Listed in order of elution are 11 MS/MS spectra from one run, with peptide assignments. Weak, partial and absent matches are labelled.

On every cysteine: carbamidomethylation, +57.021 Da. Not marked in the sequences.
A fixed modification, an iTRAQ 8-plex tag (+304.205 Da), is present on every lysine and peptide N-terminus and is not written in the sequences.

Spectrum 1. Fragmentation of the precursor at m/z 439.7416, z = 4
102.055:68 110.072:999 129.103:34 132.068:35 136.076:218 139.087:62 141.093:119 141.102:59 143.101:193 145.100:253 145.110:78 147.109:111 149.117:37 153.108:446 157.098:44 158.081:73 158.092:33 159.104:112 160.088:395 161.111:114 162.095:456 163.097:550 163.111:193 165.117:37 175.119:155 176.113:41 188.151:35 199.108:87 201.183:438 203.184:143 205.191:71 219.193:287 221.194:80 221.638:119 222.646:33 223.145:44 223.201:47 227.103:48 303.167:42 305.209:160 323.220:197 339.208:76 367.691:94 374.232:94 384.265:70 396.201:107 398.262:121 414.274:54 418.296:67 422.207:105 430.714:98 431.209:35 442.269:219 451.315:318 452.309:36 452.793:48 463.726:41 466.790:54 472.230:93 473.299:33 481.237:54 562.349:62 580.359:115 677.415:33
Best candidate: HYEGSTVPEK selected as M+1
Estimated probability: 99%
Backbone bonds with an ion: 7 of 9
Source protein: Haptoglobin (HP, P00738)
Residues: 312-321
Taxon: Homo sapiens
Precursor neutral mass: 1754.937 Da (M+1 peak)
Annotation:
ion	m/z
imm E	102.055
imm H	110.072
imm Y	136.076
b1 2+	221.638
b2 2+	303.167
cleaved tag	305.209
y3 2+	339.208
b3 2+	367.691
b4 2+	396.201
a1	414.274
b5-H2O 2+	430.714
b1	442.269
y1	451.315
b6-H2O 2+	481.237
y2-H2O	562.349
y2	580.359
y3	677.415

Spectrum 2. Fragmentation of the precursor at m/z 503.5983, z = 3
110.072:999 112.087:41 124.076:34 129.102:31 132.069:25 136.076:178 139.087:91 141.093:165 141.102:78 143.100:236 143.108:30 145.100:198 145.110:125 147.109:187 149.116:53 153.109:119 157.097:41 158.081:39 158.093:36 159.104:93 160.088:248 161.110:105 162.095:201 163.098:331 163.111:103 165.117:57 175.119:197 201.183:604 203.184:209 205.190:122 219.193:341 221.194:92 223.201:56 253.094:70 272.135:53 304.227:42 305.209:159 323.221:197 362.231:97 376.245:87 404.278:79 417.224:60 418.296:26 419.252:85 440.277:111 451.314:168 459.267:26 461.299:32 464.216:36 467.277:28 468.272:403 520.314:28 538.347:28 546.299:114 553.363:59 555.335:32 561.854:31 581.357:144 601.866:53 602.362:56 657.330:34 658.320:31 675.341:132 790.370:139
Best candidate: YLHDESGLNR selected as M+1
Estimated probability: 99%
Backbone bonds with an ion: 7 of 9
Source protein: Septin-2 (SEPTIN2, Q15019)
Residues: 129-138
Taxon: Homo sapiens
Precursor neutral mass: 1507.773 Da (M+1 peak)
Annotation:
ion	m/z
imm H	110.072
imm R-NH3	112.087
imm Y	136.076
y1-NH3	158.093
y1	175.119
y2-NH3	272.135
cleaved tag	305.209
b4 2+	417.224
a1	440.277
y4	459.267
y8 2+	464.216
b1	468.272
y5	546.299
a2	553.363
b2	581.357
y6-H2O	657.330
y6-NH3	658.320
y6	675.341
y7	790.370

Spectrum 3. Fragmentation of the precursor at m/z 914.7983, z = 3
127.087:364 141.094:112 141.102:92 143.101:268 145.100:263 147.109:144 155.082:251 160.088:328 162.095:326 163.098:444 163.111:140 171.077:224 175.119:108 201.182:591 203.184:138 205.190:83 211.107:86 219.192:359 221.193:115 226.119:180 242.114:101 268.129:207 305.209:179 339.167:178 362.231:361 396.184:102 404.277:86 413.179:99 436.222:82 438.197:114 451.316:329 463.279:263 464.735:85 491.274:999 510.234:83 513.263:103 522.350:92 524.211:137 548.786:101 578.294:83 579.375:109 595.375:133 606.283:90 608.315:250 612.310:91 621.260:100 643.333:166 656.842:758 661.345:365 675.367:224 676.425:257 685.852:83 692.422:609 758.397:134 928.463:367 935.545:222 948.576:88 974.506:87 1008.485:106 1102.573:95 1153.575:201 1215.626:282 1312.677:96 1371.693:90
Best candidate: GEP(+15.99)GPP(+15.99)GPAGFAGPPGADGQP(+15.99)GAK
Estimated probability: 35%
Other possibilities: something unlisted - 65%
Precursor neutral mass: 2741.373 Da
Annotation:
ion	m/z
internal GPA	226.119
internal P(+15.99)GA	242.114
internal P(+15.99)GP	268.129
cleaved tag	305.209
internal P(+15.99)GPA	339.167
b1	362.231
internal P(+15.99)GPAG	396.184
internal P(+15.99)GPP(+15.99)G	438.197
y1	451.316
a2	463.279
b2	491.274
y2	522.350
y3	579.375
b4-H2O	643.333
b4	661.345
y4	692.422
b5	758.397
b7	928.463
y9-H2O	1102.573
b10	1153.575
precursor 2+	1371.693

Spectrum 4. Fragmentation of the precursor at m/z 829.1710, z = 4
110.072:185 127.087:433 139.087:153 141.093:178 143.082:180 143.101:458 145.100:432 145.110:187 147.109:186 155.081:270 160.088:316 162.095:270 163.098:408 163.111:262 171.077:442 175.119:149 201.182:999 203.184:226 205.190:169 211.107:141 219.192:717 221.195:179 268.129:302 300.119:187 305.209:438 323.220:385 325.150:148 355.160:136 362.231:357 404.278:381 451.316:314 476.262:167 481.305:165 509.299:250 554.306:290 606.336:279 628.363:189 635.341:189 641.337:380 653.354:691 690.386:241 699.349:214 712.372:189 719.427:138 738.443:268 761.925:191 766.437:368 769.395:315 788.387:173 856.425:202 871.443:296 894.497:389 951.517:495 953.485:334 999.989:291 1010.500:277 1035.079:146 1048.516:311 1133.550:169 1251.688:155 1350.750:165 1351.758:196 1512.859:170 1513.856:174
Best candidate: GHRGFSGLQGPPGPPGSPGEQGPSGASGPAGPR selected as M+2
Estimated probability: 90%
Backbone bonds with an ion: 9 of 32
Source protein: Collagen alpha-1(I) chain (COL1A1, P02452)
Residues: 1109-1141
Taxon: Homo sapiens
Precursor neutral mass: 3312.655 Da (M+2 peak)
Annotation:
ion	m/z
imm H	110.072
y1	175.119
b1	362.231
y6	554.306
y7	641.337
y8	712.372
y9	769.395
y10	856.425
y11	953.485
y12	1010.500

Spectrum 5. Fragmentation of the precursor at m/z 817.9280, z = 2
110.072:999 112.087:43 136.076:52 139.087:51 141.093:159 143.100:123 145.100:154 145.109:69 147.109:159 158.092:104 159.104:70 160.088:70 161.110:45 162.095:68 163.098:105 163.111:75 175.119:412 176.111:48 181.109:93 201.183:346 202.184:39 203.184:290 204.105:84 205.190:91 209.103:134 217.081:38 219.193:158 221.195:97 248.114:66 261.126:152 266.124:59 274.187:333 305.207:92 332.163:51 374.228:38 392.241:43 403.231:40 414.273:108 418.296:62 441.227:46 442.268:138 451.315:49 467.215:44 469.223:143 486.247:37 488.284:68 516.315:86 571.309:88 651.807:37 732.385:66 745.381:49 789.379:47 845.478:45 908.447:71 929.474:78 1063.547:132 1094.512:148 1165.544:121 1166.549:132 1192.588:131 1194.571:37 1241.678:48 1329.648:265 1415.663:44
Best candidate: HESMISELEVR selected as M+1
Estimated probability: 99%
Backbone bonds with an ion: 8 of 10
Source protein: Myosin-11 (MYH11, P35749)
Residues: 1032-1042
Taxon: Homo sapiens
Precursor neutral mass: 1633.841 Da (M+1 peak)
Annotation:
ion	m/z
imm H	110.072
imm R-NH3	112.087
y1-NH3	158.092
y1	175.119
y2	274.187
internal SMI	332.163
y3	403.231
a1	414.273
b1	442.268
b6-H2O 2+	486.247
y4	516.315
b2	571.309
y6	732.385
b4	789.379
y7	845.478
y9	1063.547
y10	1192.588

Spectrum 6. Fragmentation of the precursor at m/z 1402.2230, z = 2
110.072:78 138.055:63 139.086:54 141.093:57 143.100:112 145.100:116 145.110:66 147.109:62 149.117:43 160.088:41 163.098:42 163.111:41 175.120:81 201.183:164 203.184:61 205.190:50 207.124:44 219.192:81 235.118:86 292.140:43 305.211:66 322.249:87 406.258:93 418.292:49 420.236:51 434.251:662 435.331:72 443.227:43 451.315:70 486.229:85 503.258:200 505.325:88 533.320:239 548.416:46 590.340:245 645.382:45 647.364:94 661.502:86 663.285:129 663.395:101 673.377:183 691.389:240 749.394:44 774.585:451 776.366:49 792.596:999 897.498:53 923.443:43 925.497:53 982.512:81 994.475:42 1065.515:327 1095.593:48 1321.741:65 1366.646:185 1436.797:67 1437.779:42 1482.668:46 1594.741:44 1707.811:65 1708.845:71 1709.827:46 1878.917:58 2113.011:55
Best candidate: EVGTPHGIILDSVDAAFICPGSSR selected as M+1
Estimated probability: 99%
Backbone bonds with an ion: 16 of 23
Source protein: Hemopexin (HPX, P02790)
Residues: 348-371
Taxon: Homo sapiens
Precursor neutral mass: 2802.431 Da (M+1 peak)
Annotation:
ion	m/z
imm H	110.072
y1	175.120
internal PH-CO	207.124
internal PH	235.118
internal PHG	292.140
cleaved tag	305.211
a1	406.258
b1	434.251
y5-NH3	486.229
y5	503.258
a2	505.325
b2	533.320
b3	590.340
y6	663.285
a4	663.395
b4-H2O	673.377
b4	691.389
y7	776.366
y8	923.443
b6	925.497
b7	982.512
y9	994.475
y10	1065.515
b8	1095.593
y13	1366.646
b11	1436.797
y15	1594.741
y16	1707.811

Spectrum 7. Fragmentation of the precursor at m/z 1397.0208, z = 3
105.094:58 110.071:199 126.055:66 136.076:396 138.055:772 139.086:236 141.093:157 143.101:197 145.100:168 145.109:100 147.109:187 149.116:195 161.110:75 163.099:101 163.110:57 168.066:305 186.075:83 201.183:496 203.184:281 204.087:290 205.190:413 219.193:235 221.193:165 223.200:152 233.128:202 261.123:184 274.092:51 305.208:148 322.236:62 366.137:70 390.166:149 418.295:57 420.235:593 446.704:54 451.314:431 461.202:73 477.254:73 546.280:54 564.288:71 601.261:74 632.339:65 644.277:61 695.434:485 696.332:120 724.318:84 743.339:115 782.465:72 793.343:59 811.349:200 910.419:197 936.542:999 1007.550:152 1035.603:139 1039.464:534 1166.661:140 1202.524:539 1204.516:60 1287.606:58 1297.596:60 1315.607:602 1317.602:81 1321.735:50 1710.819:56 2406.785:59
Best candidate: DGSCSVEYIPYEAGTYSLNVTYGGHQVPGSPFK selected as M+1
Estimated probability: 85%
Other possibilities: something unlisted - 15%
Backbone bonds with an ion: 14 of 32
Source protein: Filamin-A (FLNA, P21333)
Residues: 1407-1439
Taxon: Homo sapiens
Precursor neutral mass: 4188.041 Da (M+1 peak)
Annotation:
ion	m/z
imm H	110.071
imm Y	136.076
internal PY-CO	233.128
internal PY	261.123
cleaved tag	305.208
internal PYE	390.166
b1	420.235
y1	451.314
internal PYEA	461.202
b2	477.254
b3-H2O	546.280
b3	564.288
y3	695.434
b4	724.318
y4	782.465
b5-H2O	793.343
b5	811.349
b6	910.419
y6	936.542
y7	1035.603
b7	1039.464
b8	1202.524
a9	1287.606
b9-H2O	1297.596
b9	1315.607

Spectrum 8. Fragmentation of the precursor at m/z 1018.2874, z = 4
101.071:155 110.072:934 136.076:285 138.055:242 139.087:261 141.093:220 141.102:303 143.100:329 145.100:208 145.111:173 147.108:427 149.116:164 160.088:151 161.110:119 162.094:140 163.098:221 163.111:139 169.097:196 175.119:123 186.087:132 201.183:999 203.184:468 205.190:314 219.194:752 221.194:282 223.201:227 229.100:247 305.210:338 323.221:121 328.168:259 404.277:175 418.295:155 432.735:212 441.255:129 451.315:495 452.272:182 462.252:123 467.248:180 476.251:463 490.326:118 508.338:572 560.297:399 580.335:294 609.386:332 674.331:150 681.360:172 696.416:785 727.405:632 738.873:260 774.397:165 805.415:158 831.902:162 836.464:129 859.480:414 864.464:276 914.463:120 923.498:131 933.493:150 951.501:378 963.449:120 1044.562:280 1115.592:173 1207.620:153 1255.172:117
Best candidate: FGAFHSPALEDADFDGKPMVLVAGQYSTGK selected as M+2
Estimated probability: 99%
Backbone bonds with an ion: 18 of 29
Source protein: EH domain-containing protein 2 (EHD2, Q9NZN4)
Residues: 42-71
Taxon: Homo sapiens
Precursor neutral mass: 4069.120 Da (M+2 peak)
Annotation:
ion	m/z
imm Q	101.071
imm H	110.072
imm Y	136.076
internal PA-CO	141.102
internal PA	169.097
internal GQ	186.087
internal PM	229.100
cleaved tag	305.210
internal PMV	328.168
b5 2+	432.735
internal PMVL	441.255
y1	451.315
b6-H2O 2+	467.248
b6 2+	476.251
y2-H2O	490.326
y2	508.338
b8 2+	560.297
b3	580.335
y3	609.386
b10 2+	681.360
y4	696.416
b4	727.405
b11 2+	738.873
b12 2+	774.397
b17 3+	805.415
b13 2+	831.902
a5	836.464
y5	859.480
b5	864.464
b20 3+	914.463
a6	923.498
b6-H2O	933.493
b6	951.501
y7	1044.562
y8	1115.592
b17 2+	1207.620

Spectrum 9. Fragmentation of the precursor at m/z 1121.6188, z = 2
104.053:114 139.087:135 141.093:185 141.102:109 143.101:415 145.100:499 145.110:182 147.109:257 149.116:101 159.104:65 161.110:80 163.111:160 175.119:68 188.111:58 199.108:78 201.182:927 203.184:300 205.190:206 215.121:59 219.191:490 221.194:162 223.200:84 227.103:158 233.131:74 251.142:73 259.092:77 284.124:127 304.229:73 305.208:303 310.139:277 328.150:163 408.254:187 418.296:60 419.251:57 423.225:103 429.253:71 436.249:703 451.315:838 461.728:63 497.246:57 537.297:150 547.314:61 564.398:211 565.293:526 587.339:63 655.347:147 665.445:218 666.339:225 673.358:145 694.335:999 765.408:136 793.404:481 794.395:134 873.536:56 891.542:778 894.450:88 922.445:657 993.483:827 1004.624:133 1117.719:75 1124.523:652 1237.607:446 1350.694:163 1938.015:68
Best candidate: MEEVEAMLLPETLK selected as M+1
Estimated probability: 99%
Backbone bonds with an ion: 12 of 13
Source protein: Alpha-1-antichymotrypsin (SERPINA3, P01011)
Residues: 284-297
Taxon: Homo sapiens
Precursor neutral mass: 2241.223 Da (M+1 peak)
Annotation:
ion	m/z
imm M	104.053
internal PE-CO	199.108
internal PE	227.103
internal EE	259.092
internal PET-H2O	310.139
internal PET	328.150
a1	408.254
internal AMLL	429.253
b1	436.249
y1	451.315
a2	537.297
y2	564.398
b2	565.293
y3	665.445
a3	666.339
b3	694.335
a4	765.408
b4	793.404
y5-H2O	873.536
y5	891.542
a5	894.450
b5	922.445
b6	993.483
y6	1004.624
y7	1117.719
b7	1124.523
b8	1237.607
b9	1350.694

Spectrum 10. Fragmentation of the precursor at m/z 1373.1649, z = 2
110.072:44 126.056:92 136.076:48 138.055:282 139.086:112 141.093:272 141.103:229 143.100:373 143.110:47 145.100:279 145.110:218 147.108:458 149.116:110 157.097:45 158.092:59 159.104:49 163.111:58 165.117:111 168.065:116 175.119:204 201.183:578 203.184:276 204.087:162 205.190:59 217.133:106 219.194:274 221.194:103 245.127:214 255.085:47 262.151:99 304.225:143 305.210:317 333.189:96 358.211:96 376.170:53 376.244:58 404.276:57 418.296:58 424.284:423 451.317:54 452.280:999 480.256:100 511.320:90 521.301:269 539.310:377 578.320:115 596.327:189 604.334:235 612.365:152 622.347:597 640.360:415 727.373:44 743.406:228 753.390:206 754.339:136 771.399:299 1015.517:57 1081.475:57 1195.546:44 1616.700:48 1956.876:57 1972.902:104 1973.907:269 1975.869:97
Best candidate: FSTMPFLFCNIN(+0.98)NVCNFASR selected as M+1
Estimated probability: 25%
Other possibilities: FSTMPFLFCNINN(+0.98)VCNFASR selected as M+1 - 20%; FSTMPFLFCN(+0.98)INNVCNFASR selected as M+1 - 20%; FSTMPFLFCNINNVCNFASR selected as M+2 - 20%; something unlisted - 15%
The extra dalton could be deamidation or an isotope peak.
Source protein: Collagen alpha-1(IV) chain (COL4A1, P02462)
Residues: 1497-1516
Taxon: Homo sapiens
Precursor neutral mass: 2744.315 Da (M+1 peak)
Annotation, taking the likeliest candidate:
ion	m/z
y1-NH3	158.092
y1	175.119
y2-NH3	245.127
y2	262.151
cleaved tag	305.210
y3	333.189
internal PFL	358.211
internal MPF	376.170
a1	424.284
b1	452.280
y4	480.256
a2	511.320
b2-H2O	521.301
b2	539.310
a3	612.365
b3-H2O	622.347
b3	640.360
a4	743.406
b4-H2O	753.390
y6	754.339
b4	771.399
b6	1015.517
y10	1195.546
y13	1616.700
y16-NH3	1956.876
y16	1973.907

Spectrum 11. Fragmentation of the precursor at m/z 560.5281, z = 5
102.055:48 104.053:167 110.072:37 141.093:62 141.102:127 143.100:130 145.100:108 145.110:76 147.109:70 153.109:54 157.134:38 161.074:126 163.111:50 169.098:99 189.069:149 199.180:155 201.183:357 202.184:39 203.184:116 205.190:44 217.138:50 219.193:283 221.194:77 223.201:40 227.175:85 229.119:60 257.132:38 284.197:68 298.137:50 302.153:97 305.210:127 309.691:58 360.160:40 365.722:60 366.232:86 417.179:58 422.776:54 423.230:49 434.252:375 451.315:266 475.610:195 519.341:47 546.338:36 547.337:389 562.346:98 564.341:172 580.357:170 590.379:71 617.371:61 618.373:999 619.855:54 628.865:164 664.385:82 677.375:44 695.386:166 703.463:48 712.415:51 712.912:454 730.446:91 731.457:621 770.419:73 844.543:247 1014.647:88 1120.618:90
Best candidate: ELAILLGMLDPAEKDEK selected as M+1
Estimated probability: 99%
Backbone bonds with an ion: 14 of 16
Source protein: Peroxiredoxin-6 (PRDX6, P30041)
Residues: 109-125
Taxon: Homo sapiens
Precursor neutral mass: 2797.604 Da (M+1 peak)
Annotation:
ion	m/z
imm E	102.055
imm M	104.053
internal PA-CO	141.102
internal GM-CO	161.074
internal PA	169.098
internal GM	189.069
internal IL-CO	199.180
internal IL	227.175
internal LD	229.119
internal LLG	284.197
internal PAE	298.137
internal LGM	302.153
cleaved tag	305.210
internal MLD	360.160
internal GMLD	417.179
b1	434.252
y1	451.315
y7 3+	475.610
a2	519.341
b2	547.337
y2-H2O	562.346
y4 2+	564.341
y2	580.357
a3	590.379
b3	618.373
y5-H2O 2+	619.855
y5 2+	628.865
y6 2+	664.385
y3-H2O	677.375
y3	695.386
a4	703.463
y7 2+	712.912
b4	731.457
y8 2+	770.419
b5	844.543
b7	1014.647

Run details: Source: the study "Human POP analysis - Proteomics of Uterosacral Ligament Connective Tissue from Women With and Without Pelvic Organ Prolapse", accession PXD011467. Organism of origin: Homo sapiens. Proteolytic enzyme: trypsin. Analysis was carried out on Q Exactive.